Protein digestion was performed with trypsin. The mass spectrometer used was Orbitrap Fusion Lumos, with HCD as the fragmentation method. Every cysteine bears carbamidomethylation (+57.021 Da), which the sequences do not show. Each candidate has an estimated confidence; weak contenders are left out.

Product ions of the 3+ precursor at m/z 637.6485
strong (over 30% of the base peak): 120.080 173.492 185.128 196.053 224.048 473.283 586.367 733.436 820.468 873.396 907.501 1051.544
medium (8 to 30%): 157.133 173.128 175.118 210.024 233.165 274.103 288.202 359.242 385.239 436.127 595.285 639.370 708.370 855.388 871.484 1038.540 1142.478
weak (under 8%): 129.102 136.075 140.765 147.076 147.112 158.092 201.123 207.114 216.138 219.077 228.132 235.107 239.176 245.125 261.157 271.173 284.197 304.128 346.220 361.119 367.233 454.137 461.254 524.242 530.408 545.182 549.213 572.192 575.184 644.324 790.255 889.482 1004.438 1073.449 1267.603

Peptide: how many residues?
19 amino acid residues.

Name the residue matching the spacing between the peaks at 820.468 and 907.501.
A difference of 87.033 is observed; it matches serine (S), residue mass 87.032.

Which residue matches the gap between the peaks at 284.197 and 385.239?
Between the peaks lies a gap of 101.042, matching threonine (T), for which the residue mass is 101.048.

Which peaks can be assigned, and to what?
175.12  y1 +R
288.20  y2 +L
359.24  y3 +A
473.28  y4 +N
586.37  y5 +I
733.44  y6 +F
820.47  y7 +S
907.50  y8 +S
1038.54  y9 +M
1267.60  y12 +GN(deam)G
185.13  b2 +IA
284.20  b3 +V
385.24  b4 +T
644.32  b7 +GDS
873.40  b10 +GN(deam)G
1004.44  b11 +M
158.09  y1-NH3
271.17  y2-NH3
889.48  y8-H2O
367.23  b4-H2O
855.39  b10-H2O
1073.45  b12-H2O
157.13  a2
173.13  internal VT-CO
201.12  internal VT
207.11  internal SF-CO
228.13  internal IN
235.11  internal SF
274.10  internal TGD
361.12  internal GN(deam)GM
120.08  Imm-F

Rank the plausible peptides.
IAVTGDSGN(deam)GMSSFINALR - 90%

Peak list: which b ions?
b2, b3, b4, b7, b10 and b11.

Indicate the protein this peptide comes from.
Immunity-related GTPase family M protein 2 (Irgm2, A0A140LIF8), residues 67 to 85; the same sequence is also encoded elsewhere (other genes: 2).

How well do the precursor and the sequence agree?
Using the theoretical m/z of 637.6474, one obtains an error of +1.7 ppm.

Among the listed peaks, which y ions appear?
y1, y2, y3, y4, y5, y6, y7, y8, y9 and y12.